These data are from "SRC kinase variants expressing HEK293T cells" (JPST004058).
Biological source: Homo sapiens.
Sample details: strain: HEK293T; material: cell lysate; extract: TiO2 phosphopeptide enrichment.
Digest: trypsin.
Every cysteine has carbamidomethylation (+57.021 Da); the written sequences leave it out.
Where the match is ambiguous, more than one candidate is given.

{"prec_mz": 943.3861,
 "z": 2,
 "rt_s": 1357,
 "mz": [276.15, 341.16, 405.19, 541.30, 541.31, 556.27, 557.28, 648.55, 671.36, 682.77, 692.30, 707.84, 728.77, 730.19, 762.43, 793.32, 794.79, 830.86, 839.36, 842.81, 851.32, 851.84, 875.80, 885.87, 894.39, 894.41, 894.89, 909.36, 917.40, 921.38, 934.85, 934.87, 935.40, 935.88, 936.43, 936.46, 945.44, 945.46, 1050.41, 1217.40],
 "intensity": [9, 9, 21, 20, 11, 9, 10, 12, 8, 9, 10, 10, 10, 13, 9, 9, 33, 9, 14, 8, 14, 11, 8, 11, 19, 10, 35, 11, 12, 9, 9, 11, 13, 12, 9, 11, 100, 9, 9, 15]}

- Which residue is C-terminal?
  K, that is, lysine.

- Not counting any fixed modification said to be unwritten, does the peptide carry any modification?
  Yes: phosphorylation on S7.

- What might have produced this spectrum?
  ALIQDQS[Phospho]EEEEEEEK
Match confidence: almost certain, 99%

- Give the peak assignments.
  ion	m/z
y2	276.15
y3	405.19
b5	541.30
y12²⁺	794.79
y13-NH3²⁺	842.81
y13²⁺	851.32
precursor-H3PO4²⁺	894.39
precursor-H3PO4²⁺+i	894.89
y7	921.38
precursor-NH3²⁺	934.87
y8	1050.41
y9	1217.40

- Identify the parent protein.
  ATP-binding cassette sub-family F member 1 (ABCF1, Q8NE71), residues 134 to 148.

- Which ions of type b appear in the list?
  b5.